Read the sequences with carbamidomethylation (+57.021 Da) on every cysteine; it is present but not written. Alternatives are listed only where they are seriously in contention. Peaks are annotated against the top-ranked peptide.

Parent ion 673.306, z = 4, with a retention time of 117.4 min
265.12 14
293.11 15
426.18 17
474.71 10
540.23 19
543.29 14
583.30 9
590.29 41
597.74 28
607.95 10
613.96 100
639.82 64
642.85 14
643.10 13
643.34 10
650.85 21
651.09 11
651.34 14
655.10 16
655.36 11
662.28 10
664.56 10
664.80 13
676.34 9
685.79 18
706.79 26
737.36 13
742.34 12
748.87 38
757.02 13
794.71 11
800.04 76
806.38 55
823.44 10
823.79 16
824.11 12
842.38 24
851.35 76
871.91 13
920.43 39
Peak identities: y10++ at 590.29; y11++ +V at 639.82; y13++ +FA at 748.87; y14++ +D at 806.38; y15++ +M at 871.91; y16++ +P at 920.43; y16+++ at 613.96; y20+++ at 757.02; y21+++ +E at 800.04; b2 +YE at 293.11; b7 at 851.35; b7++ at 426.18; b8++ +P at 474.71; b9++ +M at 540.23; b10++ +D at 597.74; b12++ +FA at 706.79; a2 at 265.12
Peptide matches:
- YEEDRSAPMDFAVNTYMSHTGIR [probable]
Modified residues: none
Molecular formula: C115H172N32O39S2
Intensity explained: 68%
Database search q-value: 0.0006
Protein: Rho guanine nucleotide exchange factor 11 (Arhgef11, Q68FM7)
Residues: 504-526
Organism: Mus musculus

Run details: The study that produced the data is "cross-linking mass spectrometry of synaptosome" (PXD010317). organism=Mus musculus. Experimental condition: run type: fraction series; strain: C57BL/6; material: cerebellum; extract: synaptosome fraction; treatment: DSSO cross-linking; fraction: SCX fraction 18. Cleavage enzyme: trypsin. Measured on LTQ Orbitrap Elite (CID).